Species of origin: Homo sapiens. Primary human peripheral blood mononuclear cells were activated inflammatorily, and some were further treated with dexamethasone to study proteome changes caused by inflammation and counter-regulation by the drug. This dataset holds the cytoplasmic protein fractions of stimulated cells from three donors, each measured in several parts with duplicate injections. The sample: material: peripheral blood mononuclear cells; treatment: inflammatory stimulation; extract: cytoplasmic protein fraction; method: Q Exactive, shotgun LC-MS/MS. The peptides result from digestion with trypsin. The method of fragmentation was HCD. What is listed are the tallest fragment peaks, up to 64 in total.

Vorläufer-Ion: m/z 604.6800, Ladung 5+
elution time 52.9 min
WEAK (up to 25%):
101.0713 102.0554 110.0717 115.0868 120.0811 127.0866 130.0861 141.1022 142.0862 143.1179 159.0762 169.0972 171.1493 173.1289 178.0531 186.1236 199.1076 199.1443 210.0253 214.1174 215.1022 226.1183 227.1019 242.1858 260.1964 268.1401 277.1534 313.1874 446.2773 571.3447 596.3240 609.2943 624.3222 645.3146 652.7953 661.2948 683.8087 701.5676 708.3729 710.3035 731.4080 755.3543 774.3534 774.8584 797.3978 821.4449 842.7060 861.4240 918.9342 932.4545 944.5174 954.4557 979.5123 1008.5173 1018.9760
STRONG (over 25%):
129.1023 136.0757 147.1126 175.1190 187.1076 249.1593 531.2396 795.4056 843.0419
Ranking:
1) KEASDPQ[Deamidated]PEEADGGLKSWRESC[Carbamidomethyl]DSALR: 0.70
2) KEASDPQPEEADGGLKSWRESC[Carbamidomethyl]DSALR picked at isotope +1: 0.20
Species: Homo sapiens
Fragment assignments under the best match:
imm. E 102.0554
y(1) 175.1190
y(4) 446.2773
b(5) 531.2396
y(11) 2+ 683.8087
y(13)-H2O 2+ 795.4056
y(15) 2+ 861.4240
y(16) 2+ 918.9342
y(17) 2+ 954.4557
y(18) 2+ 1018.9760